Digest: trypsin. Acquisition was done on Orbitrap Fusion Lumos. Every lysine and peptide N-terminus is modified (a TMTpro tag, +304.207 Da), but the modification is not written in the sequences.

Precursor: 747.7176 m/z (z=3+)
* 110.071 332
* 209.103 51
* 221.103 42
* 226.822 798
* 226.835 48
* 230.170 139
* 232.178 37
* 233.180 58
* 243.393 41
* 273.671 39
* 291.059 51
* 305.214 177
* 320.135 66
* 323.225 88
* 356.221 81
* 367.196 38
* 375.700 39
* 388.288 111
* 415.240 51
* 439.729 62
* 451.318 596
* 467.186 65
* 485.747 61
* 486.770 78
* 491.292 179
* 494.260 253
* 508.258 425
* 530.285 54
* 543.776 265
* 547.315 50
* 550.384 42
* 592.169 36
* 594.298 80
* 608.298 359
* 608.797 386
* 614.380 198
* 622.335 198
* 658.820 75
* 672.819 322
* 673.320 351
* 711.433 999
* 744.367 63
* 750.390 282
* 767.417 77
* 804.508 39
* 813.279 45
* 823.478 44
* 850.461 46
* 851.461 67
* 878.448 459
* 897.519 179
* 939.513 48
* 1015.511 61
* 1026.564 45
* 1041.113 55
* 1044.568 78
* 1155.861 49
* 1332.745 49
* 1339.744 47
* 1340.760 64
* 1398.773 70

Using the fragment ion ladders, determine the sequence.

The precursor is at m/z 747.7176, its charge is 3+, and its neutral mass is 2240.131 Da.

y ions read from the C-terminal end; the starting point is water plus a proton (19.018):
y1 451.318: +432.300 = K(+304.21)
y2 614.380: +163.062 = Y
y3 711.433: +97.053 = P
y4 897.519: +186.086 = W
y5 1026.564: +129.045 = E
Subtract the last y ion from the whole peptide (MH+): 1214.57 = unidentified residues

b series from the N-terminal end, starting value H+ (1.007):
b1 491.292: +490.285 = W with the terminal +304.21
b2 622.335: +131.043 = M
b3 750.390: +128.055 = Q
b4 878.448: +128.058 = Q
b5 1015.511: +137.063 = H

Between the cleavages of b 1015.511 and y 1026.564, by the precursor mass: 200.07 = possibly A + E, or C + P (order not shown)

Reading, N- to C-terminus: WMQQH<200.07>EWPYK (unresolved stretches are given as masses).

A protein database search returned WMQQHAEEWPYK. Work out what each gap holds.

200.07: AE, 200.080 by calculation
Calculated mass 2240.133 Da; observed 2240.131 Da.

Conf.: 99%
Assigned peaks: 451.318 -> y1, 614.380 -> y2, 711.433 -> y3, 356.221 -> y3 2+, 897.519 -> y4, 1026.564 -> y5, 491.292 -> b1, 622.335 -> b2, 750.390 -> b3, 878.448 -> b4, 1015.511 -> b5, 508.258 -> b5 2+, 543.776 -> b6 2+, 608.298 -> b7 2+, 672.819 -> b8 2+, 850.461 -> a4, 209.103 -> HA internal, 467.186 -> HAEE internal, 110.071 -> H immonium, 305.214 -> intact tag, 608.797 -> b7 2+ isotope, 673.320 -> b8 2+ isotope